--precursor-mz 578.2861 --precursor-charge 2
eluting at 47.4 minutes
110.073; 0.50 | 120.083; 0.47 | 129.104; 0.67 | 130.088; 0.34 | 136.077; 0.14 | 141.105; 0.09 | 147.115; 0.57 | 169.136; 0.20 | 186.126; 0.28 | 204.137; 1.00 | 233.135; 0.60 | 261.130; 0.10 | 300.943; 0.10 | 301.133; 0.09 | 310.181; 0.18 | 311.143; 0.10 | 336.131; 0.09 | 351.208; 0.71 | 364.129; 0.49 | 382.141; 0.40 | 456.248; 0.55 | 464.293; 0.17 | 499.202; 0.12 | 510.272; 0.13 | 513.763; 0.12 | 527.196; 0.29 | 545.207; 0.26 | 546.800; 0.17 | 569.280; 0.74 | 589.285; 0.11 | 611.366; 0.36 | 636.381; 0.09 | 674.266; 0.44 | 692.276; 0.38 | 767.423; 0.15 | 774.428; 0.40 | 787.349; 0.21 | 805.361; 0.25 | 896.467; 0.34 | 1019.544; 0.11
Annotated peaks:
147.115	y1 +K
204.137	y2 +G
351.208	y3 +F
464.293	y4 +I
611.366	y5 +F
774.428	y6 +Y
456.248	y7^2 +H
513.763	y8^2 +D
382.141	b3 +EDH
545.207	b4 +Y
692.276	b5 +F
805.361	b6 +I
129.104	y1-18
130.088	y1-17
186.126	y2-18
364.129	b3-18
527.196	b4-18
674.266	b5-18
787.349	b6-18
569.280	parent-18^2
301.133	internal-HY
311.143	internal-YF
110.073	immonium H
120.083	immonium F
136.077	immonium Y
Peptide: EDHYFIFGK
P(correct): 0.99
Monoisotopic mass: 1154.5397 Da | From protein: Putative tRNA (cytidine(34)-2'-O)-methyltransferase (trmL, A0A4R9CJE0) | Measured neutral mass: 1154.558 Da

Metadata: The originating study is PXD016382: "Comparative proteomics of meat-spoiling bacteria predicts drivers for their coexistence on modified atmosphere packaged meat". The sample: material: bacterial cells; medium: meat simulation medium; time: exponential growth phase. Proteins were cut into peptides with trypsin. Peptides were fragmented with HCD and the spectra were recorded on Q Exactive HF-X.